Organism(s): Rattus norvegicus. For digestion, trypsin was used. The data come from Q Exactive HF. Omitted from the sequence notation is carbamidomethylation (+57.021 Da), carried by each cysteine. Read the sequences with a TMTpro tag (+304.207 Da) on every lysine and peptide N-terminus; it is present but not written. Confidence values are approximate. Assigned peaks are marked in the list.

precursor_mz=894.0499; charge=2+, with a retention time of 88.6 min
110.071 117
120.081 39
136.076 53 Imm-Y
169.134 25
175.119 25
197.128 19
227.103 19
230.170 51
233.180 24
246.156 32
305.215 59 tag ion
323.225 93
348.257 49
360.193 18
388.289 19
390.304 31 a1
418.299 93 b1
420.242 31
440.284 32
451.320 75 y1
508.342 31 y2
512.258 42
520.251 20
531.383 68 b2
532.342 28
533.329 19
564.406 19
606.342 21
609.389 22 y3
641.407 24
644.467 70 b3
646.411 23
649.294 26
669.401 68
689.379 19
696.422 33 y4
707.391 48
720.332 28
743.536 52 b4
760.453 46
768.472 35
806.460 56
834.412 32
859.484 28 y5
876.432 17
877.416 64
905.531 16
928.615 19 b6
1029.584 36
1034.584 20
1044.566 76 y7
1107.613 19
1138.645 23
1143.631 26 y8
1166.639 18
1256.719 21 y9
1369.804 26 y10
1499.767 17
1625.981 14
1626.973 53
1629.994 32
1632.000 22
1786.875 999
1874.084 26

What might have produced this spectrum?
ILLVGQYSTGK
Conf.: 0.99
Other candidates: none found

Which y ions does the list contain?
y1, y2, y3, y4, y5, y7, y8, y9 and y10.